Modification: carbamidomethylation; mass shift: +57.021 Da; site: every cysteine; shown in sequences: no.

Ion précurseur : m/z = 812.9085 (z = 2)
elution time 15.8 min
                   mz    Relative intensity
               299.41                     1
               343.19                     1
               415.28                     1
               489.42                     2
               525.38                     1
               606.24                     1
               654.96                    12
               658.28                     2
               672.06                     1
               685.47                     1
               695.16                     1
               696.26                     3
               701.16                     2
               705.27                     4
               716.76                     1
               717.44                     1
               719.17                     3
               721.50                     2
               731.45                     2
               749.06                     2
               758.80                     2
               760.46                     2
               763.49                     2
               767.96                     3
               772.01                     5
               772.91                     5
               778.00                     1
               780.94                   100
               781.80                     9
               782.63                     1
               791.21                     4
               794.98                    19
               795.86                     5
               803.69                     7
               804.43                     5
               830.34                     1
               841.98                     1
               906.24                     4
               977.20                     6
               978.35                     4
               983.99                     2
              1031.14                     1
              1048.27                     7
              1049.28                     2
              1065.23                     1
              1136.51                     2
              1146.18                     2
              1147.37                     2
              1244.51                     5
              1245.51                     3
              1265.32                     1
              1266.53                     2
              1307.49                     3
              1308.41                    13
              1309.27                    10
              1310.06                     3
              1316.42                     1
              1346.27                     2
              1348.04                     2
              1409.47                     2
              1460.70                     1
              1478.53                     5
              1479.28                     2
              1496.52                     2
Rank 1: KSTPYAAQM[Oxidation]AAEAAAK
Reliability: near certain
Mods: oxidation on M9
Formula: C69H113N19O24S
Monoisotopic mass: 1623.7927 Da
Mass error: +6.0 ppm
Share of listed intensity explained: 19%
Backbone bonds with an ion: 4 of 15
Protein's organism: Trichococcus patagoniensis
Order not fixed by the main ion series: P4-A7, Q8-K16
Ion assignments: {"654.96": "y13++", "696.26": "y14-H2O++", "705.27": "y14++", "719.17": "b7", "803.69": "precursor-H2O++", "906.24": "y9", "1308.41": "y13", "1309.27": "y13 isotope", "1409.47": "y14", "1496.52": "y15"}

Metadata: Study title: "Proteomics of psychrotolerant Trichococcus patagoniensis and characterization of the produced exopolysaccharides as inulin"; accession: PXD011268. The sample was obtained from Trichococcus patagoniensis. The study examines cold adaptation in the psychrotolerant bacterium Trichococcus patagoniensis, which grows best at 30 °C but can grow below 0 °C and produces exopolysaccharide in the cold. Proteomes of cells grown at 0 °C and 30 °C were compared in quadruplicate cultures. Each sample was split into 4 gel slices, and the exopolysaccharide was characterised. Conditions of this sample: strain: DSM 18806T; material: cells; treatment: growth at 30 °C; extract: French press lysate, in-gel tryptic digest; fraction: gel slice d. The enzyme used for digestion was trypsin. MS/MS on LTQ Orbitrap, fragmentation by CID. Fragment m/z values are accurate only to about 0.5.